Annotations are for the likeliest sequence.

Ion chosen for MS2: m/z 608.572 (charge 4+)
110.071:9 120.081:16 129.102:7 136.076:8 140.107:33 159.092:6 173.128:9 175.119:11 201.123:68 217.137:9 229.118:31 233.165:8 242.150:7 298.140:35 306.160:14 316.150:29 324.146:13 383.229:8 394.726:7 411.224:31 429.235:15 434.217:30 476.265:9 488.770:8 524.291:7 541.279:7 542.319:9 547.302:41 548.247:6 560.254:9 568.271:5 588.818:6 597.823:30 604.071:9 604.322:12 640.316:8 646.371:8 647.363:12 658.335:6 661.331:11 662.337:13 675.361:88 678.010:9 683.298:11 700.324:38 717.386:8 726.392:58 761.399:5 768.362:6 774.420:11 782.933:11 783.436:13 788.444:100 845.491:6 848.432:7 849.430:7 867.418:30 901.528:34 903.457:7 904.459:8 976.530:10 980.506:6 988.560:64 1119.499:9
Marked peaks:
- 976.530: y(9)
- 488.770: y(9)++
- 524.291: y(10)++ +A
- 597.823: y(11)++ +F
- 647.363: y(12)++ +V
- 726.392: y(14)++ +TG
- 782.933: y(15)++ +L
- 324.146: b(2) +HW
- 568.271: b(4) +ML
- 683.298: b(5) +D
- 867.418: b(6) +K(prop)
- 434.217: b(6)++
- 980.506: b(7) +L
- 541.279: b(8)++ +T
- 129.102: y(1)-H2O
- 588.818: y(11)-H2O++
- 717.386: y(14)-H2O++
- 774.420: y(15)-NH3++
- 604.071: precursor-H2O++++
- 604.322: precursor-NH3++++
- 110.071: imm(H)
- 120.081: imm(F)
- 159.092: imm(W)
- 783.436: y(15)++ isotope
Possible peptides: {"HWMLDK(prop)LTGVFAPRPSTGPHK": 0.90}
Share of listed intensity explained: 29%
Precursor neutral mass: 2430.259 Da
Residues the ladder does not order: H1-W2, M3-L4, P13-K21

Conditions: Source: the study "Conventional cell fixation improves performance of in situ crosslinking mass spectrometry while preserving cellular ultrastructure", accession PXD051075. The study covers Escherichia coli and Homo sapiens. Sample details: strain: A549; material: cells; treatment: 4% formaldehyde fixation; dose: 1 mM labeling reagent; time: 30 min labeling; medium: Ham's F-12K with 10% FBS. Peptides were generated by digestion with trypsin. Instrument and fragmentation method: Orbitrap Eclipse, HCD.